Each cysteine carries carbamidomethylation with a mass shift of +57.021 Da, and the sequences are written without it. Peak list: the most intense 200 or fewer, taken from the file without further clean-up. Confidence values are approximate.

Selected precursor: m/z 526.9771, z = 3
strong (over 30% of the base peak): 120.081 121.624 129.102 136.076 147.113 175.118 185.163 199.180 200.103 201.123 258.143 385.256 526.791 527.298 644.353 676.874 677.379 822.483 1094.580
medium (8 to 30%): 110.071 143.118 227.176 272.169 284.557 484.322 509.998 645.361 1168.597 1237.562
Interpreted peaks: 175.118 = y1+ +R, 272.169 = y2+ +P, 385.256 = y3+ +I, 484.322 = y4+ +V, 644.353 = y5+ +C, 676.874 = y11++, 227.176 = b2+ +LL, 822.483 = b7+, 199.180 = a2+, 645.361 = y5+ 13C, 677.379 = y11++ 13C
Ranked matches:
- LLVRPNEICVIPR (99%)
Mods: only the fixed ones | Calculated monoisotopic mass: 1577.9076 Da | Precursor error: +1.2 ppm | Matched intensity: 43% | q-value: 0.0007 | Source protein: homogentisate 1,2-dioxygenase (ASPBRDRAFT_114442, A0A1L9V129) | Order not shown by the fragments: V3-E7

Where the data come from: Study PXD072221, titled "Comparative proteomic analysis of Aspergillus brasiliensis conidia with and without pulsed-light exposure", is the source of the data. Species sampled: Aspergillus brasiliensis CBS 101740. The sample: strain: CBS 101740; material: conidia; treatment: pulsed light; dose: 1.24 J/cm2. Digestion: trypsin. Instrument = Q Exactive HF.